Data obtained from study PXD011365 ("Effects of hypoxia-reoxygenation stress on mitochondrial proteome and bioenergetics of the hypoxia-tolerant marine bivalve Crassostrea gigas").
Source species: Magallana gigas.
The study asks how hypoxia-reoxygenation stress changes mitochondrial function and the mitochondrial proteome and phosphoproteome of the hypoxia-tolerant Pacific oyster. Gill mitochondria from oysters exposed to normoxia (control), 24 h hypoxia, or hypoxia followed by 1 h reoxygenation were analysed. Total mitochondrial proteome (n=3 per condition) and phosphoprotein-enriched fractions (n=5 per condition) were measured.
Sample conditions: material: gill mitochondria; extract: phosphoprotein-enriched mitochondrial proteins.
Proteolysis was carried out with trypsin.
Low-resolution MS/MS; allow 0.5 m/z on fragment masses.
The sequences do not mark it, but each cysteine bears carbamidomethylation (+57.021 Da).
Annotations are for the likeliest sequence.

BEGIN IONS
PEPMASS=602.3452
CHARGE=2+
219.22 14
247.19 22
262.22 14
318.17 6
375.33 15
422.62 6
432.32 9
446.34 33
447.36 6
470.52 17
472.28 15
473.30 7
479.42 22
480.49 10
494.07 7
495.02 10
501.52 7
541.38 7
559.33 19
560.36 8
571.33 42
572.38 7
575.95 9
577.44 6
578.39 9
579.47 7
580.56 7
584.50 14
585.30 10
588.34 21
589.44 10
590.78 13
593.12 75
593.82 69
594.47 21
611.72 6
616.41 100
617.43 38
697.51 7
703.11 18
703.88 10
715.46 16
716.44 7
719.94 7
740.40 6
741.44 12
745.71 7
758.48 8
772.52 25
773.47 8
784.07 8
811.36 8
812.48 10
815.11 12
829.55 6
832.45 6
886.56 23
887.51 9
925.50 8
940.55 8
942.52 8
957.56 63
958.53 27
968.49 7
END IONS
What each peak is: 262.22 [y2 +SR], 375.33 [y3 +I], 446.34 [y4 +A], 559.33 [y5 +L], 616.41 [y6 +G], 715.46 [y7 +V], 772.52 [y8 +G], 886.56 [y9 +N], 957.56 [y10 +A], 479.42 [y10(2+)], 247.19 [b2 +FV], 318.17 [b3 +A], 432.32 [b4 +N], 588.34 [b6 +GV], 758.48 [b8 +GL], 829.55 [b9 +A], 942.52 [b10 +I], 541.38 [y5-18], 697.51 [y7-18], 940.55 [y10-17], 472.28 [b5-17], 571.33 [b6-17], 740.40 [b8-18], 741.44 [b8-17], 812.48 [b9-17], 925.50 [b10-17], 219.22 [a2], 593.12 [precursor-18(2+)], 447.36 [y4+i], 572.38 [b6-17+i], 589.44 [b6+i], 617.43 [y6+i], 716.44 [y7+i], 773.47 [y8+i], 887.51 [y9+i], 958.53 [y10+i]
Candidate: FVANGVGLAISR
Chance of being right: 0.99
Modified residues: none | Precursor mass error: -1.1 ppm | Matched intensity: 69% | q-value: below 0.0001